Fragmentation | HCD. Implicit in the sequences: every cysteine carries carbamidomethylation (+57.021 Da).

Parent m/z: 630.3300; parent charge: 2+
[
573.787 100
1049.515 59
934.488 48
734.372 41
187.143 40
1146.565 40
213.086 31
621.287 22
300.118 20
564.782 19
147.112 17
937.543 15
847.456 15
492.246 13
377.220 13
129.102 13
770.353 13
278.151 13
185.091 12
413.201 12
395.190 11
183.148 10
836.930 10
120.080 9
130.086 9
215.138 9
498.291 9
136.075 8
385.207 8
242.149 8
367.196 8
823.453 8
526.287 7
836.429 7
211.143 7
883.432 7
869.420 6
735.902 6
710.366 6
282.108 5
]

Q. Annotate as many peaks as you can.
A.
| m/z | ion |
|---|---|
| 147.112 | y1 +K |
| 278.151 | y2 +M |
| 377.220 | y3 +V |
| 492.246 | y4 +D |
| 621.287 | y5 +E |
| 734.372 | y6 +L |
| 847.456 | y7 +L |
| 934.488 | y8 +S |
| 1049.515 | y9 +D |
| 1146.565 | y10 +P |
| 573.787 | y10²⁺ |
| 211.143 | b2 +IP |
| 413.201 | b4 +DS |
| 526.287 | b5 +L |
| 883.432 | b8 +LED |
| 129.102 | y1-H2O |
| 130.086 | y1-NH3 |
| 564.782 | y10-H2O²⁺ |
| 395.190 | b4-H2O |
| 183.148 | a2 |
| 385.207 | a4 |
| 498.291 | a5 |
| 185.091 | internal PD-CO |
| 213.086 | internal PD |
| 282.108 | internal PDS-H2O |
| 300.118 | internal PDS |

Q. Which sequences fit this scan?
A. IPDSLLEDVMK - firm

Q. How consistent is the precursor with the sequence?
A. With a calculated m/z of 630.3312, the error comes to -1.9 ppm.

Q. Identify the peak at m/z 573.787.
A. At m/z 573.787: y10²⁺, corresponding to the last 10 residues (PDSLLEDVMK), charge 2+.

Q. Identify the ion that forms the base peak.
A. The ion y10²⁺ gives the peak at m/z 573.787; it corresponds to the last 10 residues (PDSLLEDVMK), charge 2+.

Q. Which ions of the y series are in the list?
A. y1, y2, y3, y4, y5, y6, y7, y8, y9 and y10.